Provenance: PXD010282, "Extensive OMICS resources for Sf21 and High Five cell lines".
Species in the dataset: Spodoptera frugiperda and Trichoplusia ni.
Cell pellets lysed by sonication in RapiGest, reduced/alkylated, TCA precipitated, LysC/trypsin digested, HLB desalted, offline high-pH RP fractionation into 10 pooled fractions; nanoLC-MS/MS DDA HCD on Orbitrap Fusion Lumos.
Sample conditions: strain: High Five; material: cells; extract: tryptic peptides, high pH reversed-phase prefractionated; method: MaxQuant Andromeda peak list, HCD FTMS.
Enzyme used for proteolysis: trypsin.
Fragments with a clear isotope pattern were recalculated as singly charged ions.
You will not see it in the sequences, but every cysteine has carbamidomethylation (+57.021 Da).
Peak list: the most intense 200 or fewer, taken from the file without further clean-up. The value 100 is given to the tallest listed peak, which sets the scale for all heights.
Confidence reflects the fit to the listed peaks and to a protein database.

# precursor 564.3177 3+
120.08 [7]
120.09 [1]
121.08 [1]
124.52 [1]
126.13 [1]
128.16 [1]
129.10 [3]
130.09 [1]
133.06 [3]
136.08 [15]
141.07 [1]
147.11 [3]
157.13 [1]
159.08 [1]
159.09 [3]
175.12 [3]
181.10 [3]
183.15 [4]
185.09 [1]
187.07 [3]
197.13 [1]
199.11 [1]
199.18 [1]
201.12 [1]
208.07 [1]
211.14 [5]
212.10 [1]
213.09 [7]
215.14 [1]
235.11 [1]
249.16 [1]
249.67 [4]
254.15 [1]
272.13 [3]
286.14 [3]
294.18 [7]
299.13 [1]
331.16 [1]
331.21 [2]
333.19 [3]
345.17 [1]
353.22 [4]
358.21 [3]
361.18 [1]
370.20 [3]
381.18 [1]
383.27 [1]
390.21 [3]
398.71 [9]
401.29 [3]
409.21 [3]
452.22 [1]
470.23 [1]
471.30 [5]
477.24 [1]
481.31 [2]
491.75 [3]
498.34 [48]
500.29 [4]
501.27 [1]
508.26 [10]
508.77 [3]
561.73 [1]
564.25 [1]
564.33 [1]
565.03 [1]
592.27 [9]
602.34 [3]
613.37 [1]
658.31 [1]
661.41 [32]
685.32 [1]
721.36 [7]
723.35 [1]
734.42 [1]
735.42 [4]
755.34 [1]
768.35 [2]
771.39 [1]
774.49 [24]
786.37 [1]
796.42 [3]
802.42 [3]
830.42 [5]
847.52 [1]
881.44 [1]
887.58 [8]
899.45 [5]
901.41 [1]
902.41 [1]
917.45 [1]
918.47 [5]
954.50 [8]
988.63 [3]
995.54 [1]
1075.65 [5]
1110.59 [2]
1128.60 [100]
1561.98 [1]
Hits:
#1 ADVTTQSTLLYPLLR: confident, 99%
Formula: C76H127N19O24 | Intensity explained: 36% | Cleavages seen: 10 of 14 | Species: Trichoplusia ni | Precursor neutral mass: 1689.931 Da | Order taken from the database: A1-D2, T4-Q6
Peak identities:
ion	m/z
y(1)+	175.12
y(3)+	401.29
y(4)+	498.34
y(4)++	249.67
y(5)+	661.41
y(5)++	331.21
y(6)+	774.49
y(7)+	887.58
y(8)+	988.63
y(9)+	1075.65
b(2)+	187.07
b(3)+	286.14
b(9)+	917.45
y(4)-NH3+	481.31
b(5)-H2O+	470.23
b(7)-H2O+	685.32
b(8)-H2O+	786.37
b(9)-H2O+	899.45
a(2)+	159.08
imm(Y)	136.08